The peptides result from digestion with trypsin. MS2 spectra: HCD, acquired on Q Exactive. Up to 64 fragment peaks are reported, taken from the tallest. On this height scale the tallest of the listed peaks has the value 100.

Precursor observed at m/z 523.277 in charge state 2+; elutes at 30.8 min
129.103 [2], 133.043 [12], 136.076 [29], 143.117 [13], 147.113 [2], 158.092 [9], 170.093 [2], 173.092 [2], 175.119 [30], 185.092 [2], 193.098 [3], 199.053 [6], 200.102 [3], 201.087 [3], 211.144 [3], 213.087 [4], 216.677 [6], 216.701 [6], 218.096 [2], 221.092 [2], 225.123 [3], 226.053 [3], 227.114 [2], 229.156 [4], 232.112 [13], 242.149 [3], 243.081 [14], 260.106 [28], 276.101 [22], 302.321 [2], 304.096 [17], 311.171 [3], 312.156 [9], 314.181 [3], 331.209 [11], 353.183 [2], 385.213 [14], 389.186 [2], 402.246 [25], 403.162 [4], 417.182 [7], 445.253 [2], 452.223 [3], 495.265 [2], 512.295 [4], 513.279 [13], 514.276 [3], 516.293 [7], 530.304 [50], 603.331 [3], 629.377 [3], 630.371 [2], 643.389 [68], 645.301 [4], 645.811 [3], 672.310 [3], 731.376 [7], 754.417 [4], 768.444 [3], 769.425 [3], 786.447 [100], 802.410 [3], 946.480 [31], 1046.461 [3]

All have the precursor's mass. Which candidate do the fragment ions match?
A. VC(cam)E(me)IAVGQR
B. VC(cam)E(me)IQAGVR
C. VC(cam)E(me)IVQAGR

VC(cam)E(me)IQAGVR, choice B. Matched b and y ions by option: 7 for A, 9 for B and 7 for C.

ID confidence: good, 90%
Annotation:
ion	m/z
y1	175.119
y3	331.209
y4	402.246
y5	530.304
y6	643.389
y7	786.447
y8	946.480
b2	260.106
b3	403.162
y1-NH3	158.092
y3-NH3	314.181
y5-NH3	513.279
y7-NH3	769.425
a2	232.112
p-H2O++	514.276
internal QA	200.102
internal IQ	242.149
internal C(cam)E(me)-CO	276.101
internal C(cam)E(me)	304.096
internal C(cam)E(me)I	417.182
immonium C(cam)	133.043